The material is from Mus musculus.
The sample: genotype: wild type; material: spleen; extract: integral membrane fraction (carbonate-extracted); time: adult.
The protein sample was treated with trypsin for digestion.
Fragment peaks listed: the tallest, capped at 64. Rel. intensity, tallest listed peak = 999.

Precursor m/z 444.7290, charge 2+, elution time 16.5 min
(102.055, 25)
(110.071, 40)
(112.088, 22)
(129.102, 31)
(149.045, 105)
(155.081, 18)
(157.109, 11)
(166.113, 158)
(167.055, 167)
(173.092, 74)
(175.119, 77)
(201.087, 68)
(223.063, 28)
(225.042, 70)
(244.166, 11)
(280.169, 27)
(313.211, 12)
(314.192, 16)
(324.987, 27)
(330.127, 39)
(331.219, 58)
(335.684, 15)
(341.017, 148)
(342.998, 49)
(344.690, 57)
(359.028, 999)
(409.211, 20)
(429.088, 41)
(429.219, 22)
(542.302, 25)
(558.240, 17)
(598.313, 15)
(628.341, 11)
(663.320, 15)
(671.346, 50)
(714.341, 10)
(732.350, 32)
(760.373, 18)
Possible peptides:
- AEELDRR	near certain
Formula: C35H61N13O14; Precursor error: -3.0 ppm; Intensity explained: 25%; Bond coverage: 5 of 6; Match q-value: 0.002; Residues whose order the peaks leave open: L4-D5
Identified fragments:
(102.055, 25) imm E
(110.071, 40) ?
(112.088, 22) imm R-NH3
(129.102, 31) ?
(149.045, 105) ?
(155.081, 18) ?
(157.109, 11) y1-H2O
(166.113, 158) ?
(167.055, 167) ?
(173.092, 74) a2
(175.119, 77) y1
(201.087, 68) b2
(223.063, 28) ?
(225.042, 70) ?
(244.166, 11) ?
(280.169, 27) y4 2+
(313.211, 12) y2-H2O
(314.192, 16) y2-NH3
(324.987, 27) ?
(330.127, 39) b3
(331.219, 58) y2
(335.684, 15) y5-H2O 2+
(341.017, 148) ?
(342.998, 49) ?
(344.690, 57) y5 2+
(359.028, 999) ?
(409.211, 20) y6 2+
(429.088, 41) ?
(429.219, 22) y3-NH3
(542.302, 25) y4-NH3
(558.240, 17) b5
(598.313, 15) ?
(628.341, 11) ?
(663.320, 15) ?
(671.346, 50) y5-NH3
(714.341, 10) b6
(732.350, 32) ?
(760.373, 18) ?